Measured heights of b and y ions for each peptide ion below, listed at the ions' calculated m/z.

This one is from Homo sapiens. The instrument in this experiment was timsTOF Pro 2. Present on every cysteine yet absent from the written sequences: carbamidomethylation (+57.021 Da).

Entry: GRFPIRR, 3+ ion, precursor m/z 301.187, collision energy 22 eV
214.130	100	b2+
271.182	59	y4++
331.220	10	y2+
344.716	70	y5++
361.198	67	b3+
444.304	11	y3+
541.357	37	y4+
571.335	52	b5+

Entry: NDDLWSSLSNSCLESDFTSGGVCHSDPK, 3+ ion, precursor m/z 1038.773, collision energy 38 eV
345.104	100	b3+
446.225	13	y4+
458.188	11	b4+
522.232	16	y10++
644.267	33	b5+
747.320	28	y14++
811.841	67	y15++
931.416	11	b8+
948.399	27	y17++
991.915	68	y18++
1018.448	12	b9+
1043.458	32	y10+
1092.452	11	y20++
1148.994	12	y21++
1192.510	28	y22++
1236.026	38	y23++
1329.066	11	y24++

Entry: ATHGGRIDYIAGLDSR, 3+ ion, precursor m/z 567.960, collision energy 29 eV
262.151	87	y2+
309.664	52	y6++
310.151	20	b3+
367.172	37	b4+
377.178	20	y3+
404.707	64	b8++
486.238	100	b9++
490.262	22	y4+
542.780	59	b10++
547.283	26	y5+
578.299	39	b11++
580.295	34	b6+
606.810	36	b12++
618.321	79	y6+
668.354	32	y12++
693.379	8	b7+
696.865	84	y13++
731.405	43	y7+
765.395	33	y14++
808.406	30	b8+
815.918	32	y15++
894.468	17	y8+
971.469	17	b9+
1009.495	33	y9+
1084.553	22	b10+
1155.591	30	b11+

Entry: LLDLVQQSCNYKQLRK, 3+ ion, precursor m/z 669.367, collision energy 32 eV
303.214	12	y2+
342.202	50	b3+
416.298	18	y3+
455.286	13	b4+
475.283	26	y7++
544.357	7	y4+
554.355	6	b5+
555.298	5	y8++
598.814	37	y9++
662.843	46	y10++
672.452	25	y5+
682.413	18	b6+
726.872	37	y11++
776.407	100	y12++
832.949	12	y13++
890.462	52	y14++
930.493	11	b15++
947.004	5	y15++
1109.588	24	y8+
1196.620	10	y9+
1324.679	12	y10+
1452.738	5	y11+

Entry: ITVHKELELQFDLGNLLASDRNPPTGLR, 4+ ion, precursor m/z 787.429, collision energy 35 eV
320.692	26	y6++
446.272	11	y4+
451.266	65	b4+
455.764	48	y8++
475.769	23	b8++
532.311	38	b9++
543.325	28	y5+
556.794	100	y10++
579.361	49	b5+
592.313	67	y11++
596.340	66	b10++
640.378	24	y6+
648.855	25	y12++
669.874	36	b11++
705.397	27	y13++
708.404	33	b6+
727.388	69	b12++
754.421	26	y7+
762.418	44	y14++
783.930	47	b13++
790.929	83	y15++
821.488	28	b7+
847.471	92	y16++
869.462	58	b15++
904.984	11	y17++
910.522	23	y8+
950.531	63	b8+
978.518	81	y18++
1018.065	21	b18++
1042.548	69	y19++
1061.581	36	b19++
1063.615	23	b9+
1099.090	40	y20++
1163.611	31	y21++
1191.673	12	b10+
1220.153	39	y22++
1284.674	69	y23++
1623.874	27	b14+

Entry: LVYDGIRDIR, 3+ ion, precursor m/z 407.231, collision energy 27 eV
288.203	100	y2+
365.222	62	y6++
403.230	58	y3+
504.267	66	y8++
548.271	64	b5+
553.801	62	y9++
559.331	84	y4+

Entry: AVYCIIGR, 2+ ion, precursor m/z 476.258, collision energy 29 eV
345.224	19	y3+
458.309	81	y4+
618.339	100	y5+
781.403	29	y6+
880.471	4	y7+

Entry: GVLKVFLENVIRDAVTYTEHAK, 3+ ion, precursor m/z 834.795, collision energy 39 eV
270.181	40	b3+
355.209	48	y3+
484.251	27	y4+
497.345	100	b5+
585.299	37	y5+
606.871	75	b11++
644.413	31	b6+
702.367	75	y12++
742.435	36	b13++
777.954	60	b14++
808.923	62	y14++
827.488	12	b15++
849.410	32	y7+
873.444	12	y15++
929.987	80	y16++
948.479	25	y8+
1003.521	50	y17++
1019.516	14	y9+
1053.055	69	y18++
1074.589	46	b19++
1099.651	77	b10+
1117.102	95	y19++
1134.543	12	y10+
1173.644	43	y20++

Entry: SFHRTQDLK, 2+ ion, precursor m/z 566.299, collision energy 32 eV
260.197	34	y2+
372.167	27	b3+
375.224	42	y3+
503.282	35	y4+
528.268	78	b4+
629.315	28	b5+
757.374	34	b6+
760.431	56	y6+
872.401	100	b7+
897.490	58	y7+
985.485	16	b8+

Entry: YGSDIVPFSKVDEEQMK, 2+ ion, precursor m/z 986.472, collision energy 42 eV
278.153	39	y2+
308.124	56	b3+
423.151	73	b4+
535.254	30	y4+
536.235	99	b5+
635.304	100	b6+
664.297	12	y5+
732.356	29	b7+
779.324	48	y6+
878.392	12	y7+
879.425	30	b8+
966.457	32	b9+
1093.519	59	y9+
1094.552	30	b10+
1193.620	30	b11+
1240.588	12	y10+
1308.647	38	b12+
1337.641	58	y11+
1436.709	27	y12+
1437.690	25	b13+
1694.791	34	b15+